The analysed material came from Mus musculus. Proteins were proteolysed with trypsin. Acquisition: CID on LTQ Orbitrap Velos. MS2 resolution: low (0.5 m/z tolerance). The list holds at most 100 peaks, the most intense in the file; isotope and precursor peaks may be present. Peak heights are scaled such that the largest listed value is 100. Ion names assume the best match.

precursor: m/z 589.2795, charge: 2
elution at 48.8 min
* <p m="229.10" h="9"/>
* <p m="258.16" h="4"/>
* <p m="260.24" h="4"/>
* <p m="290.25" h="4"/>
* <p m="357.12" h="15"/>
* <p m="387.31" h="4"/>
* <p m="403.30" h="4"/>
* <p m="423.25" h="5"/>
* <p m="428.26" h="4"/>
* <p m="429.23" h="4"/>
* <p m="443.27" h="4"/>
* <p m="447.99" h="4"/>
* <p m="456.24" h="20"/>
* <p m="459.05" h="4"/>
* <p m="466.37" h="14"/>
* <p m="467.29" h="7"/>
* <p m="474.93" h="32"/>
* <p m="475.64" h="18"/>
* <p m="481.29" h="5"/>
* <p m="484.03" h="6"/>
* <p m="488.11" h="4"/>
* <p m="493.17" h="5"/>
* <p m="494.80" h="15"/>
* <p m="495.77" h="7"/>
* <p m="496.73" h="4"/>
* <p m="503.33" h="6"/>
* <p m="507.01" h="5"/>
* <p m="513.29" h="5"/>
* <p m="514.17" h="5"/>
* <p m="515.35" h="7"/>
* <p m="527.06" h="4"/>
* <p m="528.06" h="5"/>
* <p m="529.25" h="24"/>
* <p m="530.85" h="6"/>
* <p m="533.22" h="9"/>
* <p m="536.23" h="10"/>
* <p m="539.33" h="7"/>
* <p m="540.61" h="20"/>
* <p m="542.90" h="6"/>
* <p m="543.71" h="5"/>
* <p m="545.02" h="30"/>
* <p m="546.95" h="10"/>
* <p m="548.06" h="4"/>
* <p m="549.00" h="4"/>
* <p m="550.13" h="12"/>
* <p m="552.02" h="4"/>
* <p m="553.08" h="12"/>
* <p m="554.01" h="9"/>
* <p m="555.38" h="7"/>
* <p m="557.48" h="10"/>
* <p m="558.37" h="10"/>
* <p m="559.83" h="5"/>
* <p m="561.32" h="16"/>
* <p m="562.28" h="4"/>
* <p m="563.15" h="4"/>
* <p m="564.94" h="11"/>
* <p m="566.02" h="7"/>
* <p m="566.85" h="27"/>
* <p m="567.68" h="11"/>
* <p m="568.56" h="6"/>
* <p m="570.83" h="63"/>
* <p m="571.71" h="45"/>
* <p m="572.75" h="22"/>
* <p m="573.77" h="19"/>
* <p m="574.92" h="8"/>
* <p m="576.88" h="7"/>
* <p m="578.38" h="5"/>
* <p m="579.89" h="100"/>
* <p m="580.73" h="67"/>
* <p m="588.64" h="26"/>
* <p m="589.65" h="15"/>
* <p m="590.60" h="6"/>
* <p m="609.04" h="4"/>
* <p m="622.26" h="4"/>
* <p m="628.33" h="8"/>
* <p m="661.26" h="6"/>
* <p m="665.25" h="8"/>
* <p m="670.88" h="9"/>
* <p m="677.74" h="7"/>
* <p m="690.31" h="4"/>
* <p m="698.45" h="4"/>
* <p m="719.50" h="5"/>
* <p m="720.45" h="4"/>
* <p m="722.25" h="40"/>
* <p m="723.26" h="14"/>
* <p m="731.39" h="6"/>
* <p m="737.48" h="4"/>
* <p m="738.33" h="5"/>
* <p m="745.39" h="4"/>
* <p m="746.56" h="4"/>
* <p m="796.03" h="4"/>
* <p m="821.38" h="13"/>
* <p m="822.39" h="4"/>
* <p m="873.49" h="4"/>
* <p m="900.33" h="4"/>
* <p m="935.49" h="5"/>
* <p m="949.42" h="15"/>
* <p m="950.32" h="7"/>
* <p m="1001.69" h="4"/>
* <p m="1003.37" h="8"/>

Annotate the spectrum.
| m/z | ion |
|---|---|
| 290.25 | y2 +DR |
| 403.30 | y3 +I |
| 550.13 | y4 +M[Oxidation] |
| 665.25 | y5 +D |
| 722.25 | y6 +G |
| 821.38 | y7 +V |
| 949.42 | y8 +Q |
| 475.64 | y8^2+ |
| 229.10 | b2 +VE |
| 357.12 | b3 +Q |
| 456.24 | b4 +V |
| 513.29 | b5 +G |
| 628.33 | b6 +D |
| 1003.37 | b9 +M[Oxidation]ID |
| 533.22 | y4-NH3 |
| 466.37 | y8-H2O^2+ |
| 428.26 | a4 |
| 579.89 | p-H2O^2+ |
| 723.26 | y6 13C |
| 822.39 | y7 13C |
| 950.32 | y8 13C |

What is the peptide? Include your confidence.
VEQVGDM[Oxidation]IDR (near certain, 99%)

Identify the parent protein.
Exocyst complex component 7 (Exoc7, O35250), residues 682 to 691 (shared; other genes: 1).

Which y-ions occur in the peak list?
y2, y3, y4, y5, y6, y7 and y8.